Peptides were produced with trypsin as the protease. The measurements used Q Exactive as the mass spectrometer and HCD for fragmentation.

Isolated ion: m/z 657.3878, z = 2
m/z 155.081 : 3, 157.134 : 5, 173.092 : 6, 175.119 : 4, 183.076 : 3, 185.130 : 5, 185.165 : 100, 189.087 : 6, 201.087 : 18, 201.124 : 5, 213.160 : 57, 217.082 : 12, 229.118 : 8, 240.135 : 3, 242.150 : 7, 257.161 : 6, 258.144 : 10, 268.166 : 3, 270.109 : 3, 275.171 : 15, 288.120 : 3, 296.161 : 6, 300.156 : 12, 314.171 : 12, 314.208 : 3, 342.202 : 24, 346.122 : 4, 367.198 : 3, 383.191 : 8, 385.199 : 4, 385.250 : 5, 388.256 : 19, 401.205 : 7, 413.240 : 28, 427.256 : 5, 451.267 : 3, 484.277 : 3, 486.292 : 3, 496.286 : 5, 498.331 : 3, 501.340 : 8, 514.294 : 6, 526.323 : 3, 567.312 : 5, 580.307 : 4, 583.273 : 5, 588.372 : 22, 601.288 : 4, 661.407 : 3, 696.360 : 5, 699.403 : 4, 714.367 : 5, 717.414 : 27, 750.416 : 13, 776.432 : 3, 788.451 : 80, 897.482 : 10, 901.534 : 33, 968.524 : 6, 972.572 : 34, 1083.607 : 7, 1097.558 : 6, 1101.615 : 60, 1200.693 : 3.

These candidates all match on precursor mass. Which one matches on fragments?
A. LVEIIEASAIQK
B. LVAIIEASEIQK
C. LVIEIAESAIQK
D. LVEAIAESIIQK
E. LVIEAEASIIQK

Selected: D, LVEAIAESIIQK.

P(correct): 0.99
Explained peaks: int(AI-CO) (157.134), int(EA-CO) (173.092), int(EA-H2O) (183.076), int(AI) (185.130), a2 (185.165), int(EA) (201.087), int(SI) (201.124), b2 (213.160), int(VE) (229.118), int(IQ) (242.150), y2-H2O (257.161), y2-NH3 (258.144), int(AES-H2O) (270.109), y2 (275.171), int(AES) (288.120), int(EAI-H2O) (296.161), int(VEA) (300.156), int(EAI) (314.171), a3 (314.208), b3 (342.202), y3 (388.256), int(IAES) (401.205), b4 (413.240), y8²⁺ (451.267), a5 (498.331), y4 (501.340), b5 (526.323), y5 (588.372), y6-H2O (699.403), y6 (717.414), y7 (788.451), y8 (901.534), y9 (972.572), y10-H2O (1083.607), y10 (1101.615), y11 (1200.693)
Probably co-isolated: SEEAFGLEYLR [z=2] - y1 (175.119), b2 (217.082), b3 (346.122), y4 (580.307), y6 (750.416), y7 (897.482), y8 (968.524), y9 (1097.558)